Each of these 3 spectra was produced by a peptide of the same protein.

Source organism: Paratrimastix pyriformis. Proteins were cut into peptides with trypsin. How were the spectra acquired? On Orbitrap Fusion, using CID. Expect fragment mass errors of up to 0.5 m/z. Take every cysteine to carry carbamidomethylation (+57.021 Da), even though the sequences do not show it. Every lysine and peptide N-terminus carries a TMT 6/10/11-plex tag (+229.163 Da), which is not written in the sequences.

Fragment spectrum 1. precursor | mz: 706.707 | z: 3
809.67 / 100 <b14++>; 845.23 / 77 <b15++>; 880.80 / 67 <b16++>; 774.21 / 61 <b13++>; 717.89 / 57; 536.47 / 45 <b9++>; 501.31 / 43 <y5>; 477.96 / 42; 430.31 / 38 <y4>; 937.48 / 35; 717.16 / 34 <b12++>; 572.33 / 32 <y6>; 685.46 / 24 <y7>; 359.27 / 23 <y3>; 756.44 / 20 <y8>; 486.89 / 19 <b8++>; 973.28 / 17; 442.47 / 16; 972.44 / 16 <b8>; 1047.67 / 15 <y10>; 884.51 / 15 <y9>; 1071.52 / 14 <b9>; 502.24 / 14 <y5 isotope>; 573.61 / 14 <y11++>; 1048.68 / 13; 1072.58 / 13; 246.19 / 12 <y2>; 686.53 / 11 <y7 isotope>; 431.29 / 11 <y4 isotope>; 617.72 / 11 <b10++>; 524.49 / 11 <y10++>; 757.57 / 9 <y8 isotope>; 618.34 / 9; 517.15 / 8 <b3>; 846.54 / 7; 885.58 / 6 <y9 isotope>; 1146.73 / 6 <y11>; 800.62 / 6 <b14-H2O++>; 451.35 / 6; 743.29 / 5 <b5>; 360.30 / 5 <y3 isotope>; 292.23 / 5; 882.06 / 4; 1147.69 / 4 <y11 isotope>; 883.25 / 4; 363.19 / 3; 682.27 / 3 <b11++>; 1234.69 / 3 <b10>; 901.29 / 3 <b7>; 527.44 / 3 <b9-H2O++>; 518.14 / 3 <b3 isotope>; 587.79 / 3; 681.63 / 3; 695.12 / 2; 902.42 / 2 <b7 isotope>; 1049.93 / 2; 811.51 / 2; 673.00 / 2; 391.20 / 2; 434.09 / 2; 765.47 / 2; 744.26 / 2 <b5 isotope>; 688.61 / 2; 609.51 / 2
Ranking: {"DGDPEGTAVYQALAAALAR": 0.99}

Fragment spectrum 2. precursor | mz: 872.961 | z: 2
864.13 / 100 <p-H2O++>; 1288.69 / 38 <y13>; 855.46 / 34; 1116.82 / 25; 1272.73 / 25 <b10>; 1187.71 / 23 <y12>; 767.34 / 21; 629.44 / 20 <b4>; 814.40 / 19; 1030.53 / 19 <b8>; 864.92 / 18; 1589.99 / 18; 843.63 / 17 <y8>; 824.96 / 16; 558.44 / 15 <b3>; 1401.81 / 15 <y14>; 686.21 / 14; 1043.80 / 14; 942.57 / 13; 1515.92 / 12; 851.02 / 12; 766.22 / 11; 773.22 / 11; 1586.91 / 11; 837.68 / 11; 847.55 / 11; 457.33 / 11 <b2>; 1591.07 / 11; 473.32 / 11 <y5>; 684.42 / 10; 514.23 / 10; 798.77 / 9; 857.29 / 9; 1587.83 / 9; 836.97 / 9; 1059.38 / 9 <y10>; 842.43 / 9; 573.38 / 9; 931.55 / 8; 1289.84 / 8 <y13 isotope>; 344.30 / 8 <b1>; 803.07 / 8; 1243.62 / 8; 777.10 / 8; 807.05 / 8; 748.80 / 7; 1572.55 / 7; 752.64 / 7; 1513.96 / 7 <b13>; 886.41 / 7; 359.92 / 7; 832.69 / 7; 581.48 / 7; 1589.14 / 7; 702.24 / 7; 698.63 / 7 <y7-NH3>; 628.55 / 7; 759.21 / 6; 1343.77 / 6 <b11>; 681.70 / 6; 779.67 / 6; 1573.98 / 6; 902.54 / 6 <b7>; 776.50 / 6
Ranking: {"NLTAGSEQNQAGLGR": 0.99}

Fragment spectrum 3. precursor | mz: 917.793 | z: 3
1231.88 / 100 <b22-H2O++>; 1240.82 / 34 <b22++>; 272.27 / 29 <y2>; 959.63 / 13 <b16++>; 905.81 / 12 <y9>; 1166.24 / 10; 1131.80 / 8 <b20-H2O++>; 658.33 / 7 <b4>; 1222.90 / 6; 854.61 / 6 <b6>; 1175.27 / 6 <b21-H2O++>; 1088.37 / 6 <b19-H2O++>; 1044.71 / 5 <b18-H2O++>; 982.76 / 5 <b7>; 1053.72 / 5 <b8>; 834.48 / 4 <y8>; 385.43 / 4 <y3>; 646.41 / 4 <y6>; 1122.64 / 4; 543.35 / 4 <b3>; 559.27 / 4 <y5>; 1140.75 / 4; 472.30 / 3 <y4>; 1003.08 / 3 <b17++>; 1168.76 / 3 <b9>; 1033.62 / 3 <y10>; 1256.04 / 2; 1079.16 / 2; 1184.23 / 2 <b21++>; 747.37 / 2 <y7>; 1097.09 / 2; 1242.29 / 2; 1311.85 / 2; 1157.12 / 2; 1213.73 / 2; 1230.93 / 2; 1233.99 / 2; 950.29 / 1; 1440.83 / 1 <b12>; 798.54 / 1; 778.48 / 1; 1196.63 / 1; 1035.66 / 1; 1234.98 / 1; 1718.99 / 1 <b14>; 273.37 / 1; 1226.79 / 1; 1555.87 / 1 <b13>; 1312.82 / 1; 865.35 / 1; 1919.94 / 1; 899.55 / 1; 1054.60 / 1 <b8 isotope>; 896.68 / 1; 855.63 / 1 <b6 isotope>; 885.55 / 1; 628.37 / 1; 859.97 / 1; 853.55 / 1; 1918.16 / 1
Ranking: {"SLLDPVQADSGQDYQASTSSSIPR": 0.99}

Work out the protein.
Phospholipase D Z (PAPYR_10215, A0ABQ8UC61).